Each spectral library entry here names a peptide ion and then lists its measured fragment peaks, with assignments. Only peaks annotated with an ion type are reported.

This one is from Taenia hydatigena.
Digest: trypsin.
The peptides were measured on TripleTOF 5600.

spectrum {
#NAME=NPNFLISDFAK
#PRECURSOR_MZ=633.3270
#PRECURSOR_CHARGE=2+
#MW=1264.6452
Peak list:
120.0819(41) <Imm-F>
147.1120(26) <y1>
212.1033(16) <b2>
218.1525(15) <y2>
309.1136(17) <b3-NH3>
350.1372(22) <SDF internal>
375.2060(18) <NFL internal>
567.2702(63) <y5>
567.2944(41) <y10-H2O^2>
569.2803(15) <b5-NH3>
680.3603(63) <y6>
793.4518(43) <y7>
940.5200(27) <y8>
1151.6277(36) <y10>
1265.6522(100) <prec>
}
Assignment confidence: secure

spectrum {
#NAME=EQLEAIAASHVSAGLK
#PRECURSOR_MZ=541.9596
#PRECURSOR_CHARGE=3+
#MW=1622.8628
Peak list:
129.0656(25) <AG internal>
147.1134(12) <y1>
215.1380(16) <LE-CO internal>
240.0958(53) <b2-H2O>
243.1328(32) <LE internal>
258.1071(21) <b2>
353.1804(40) <b3-H2O>
475.2818(33) <y5>
482.2247(24) <b4-H2O>
553.2554(18) <b5-H2O>
574.3622(25) <y6>
666.3387(19) <b6-H2O>
711.4156(34) <y7>
798.4414(38) <y8>
869.4820(31) <y9>
940.5203(76) <y10>
1053.5988(66) <y11>
1124.6356(100) <y12>
1235.6682(29) <y13-H2O>
1253.6858(84) <y13>
1366.7703(14) <y14>
}
Assignment confidence: secure

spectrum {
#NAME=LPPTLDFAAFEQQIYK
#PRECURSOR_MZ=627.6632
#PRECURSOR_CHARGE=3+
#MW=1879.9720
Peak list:
120.0820(100) <Imm-F>
211.1473(24) <b2>
310.1792(24) <y2>
423.2586(29) <y3>
533.2326(29) <FEQQ internal>
551.3109(28) <y4>
637.3566(43) <b6>
679.3871(43) <y5>
808.4039(95) <y6>
855.4484(65) <b8>
926.5055(43) <b9>
955.4936(91) <y7>
1026.5203(97) <y8>
}
Assignment confidence: secure

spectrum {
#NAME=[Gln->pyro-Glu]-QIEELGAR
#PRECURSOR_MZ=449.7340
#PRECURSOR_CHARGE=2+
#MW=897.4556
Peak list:
197.1293(39) <a2>
225.1227(23) <b2>
241.0813(22) <EE-H2O internal>
259.0914(29) <EE internal>
303.1765(100) <y3>
354.1625(46) <b3>
399.2378(12) <y4-NH3>
416.2581(44) <y4>
483.2094(46) <b4>
545.3015(52) <y5>
596.2813(18) <b5>
656.3418(27) <y6-H2O>
674.3455(23) <y6>
}
Assignment confidence: secure

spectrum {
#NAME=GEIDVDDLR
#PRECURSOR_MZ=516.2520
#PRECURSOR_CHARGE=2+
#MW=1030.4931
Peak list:
159.0781(10) <a2>
175.1221(8) <y1>
187.0701(13) <b2>
288.2016(52) <y2>
300.1583(7) <b3>
330.1266(6) <DVD internal>
403.2350(14) <y3>
445.1559(5) <DVDD internal>
514.2544(5) <b5>
518.2567(38) <y4>
617.3182(47) <y5>
732.3451(100) <y6>
845.4258(36) <y7>
1031.4985(21) <prec>
}
Assignment confidence: secure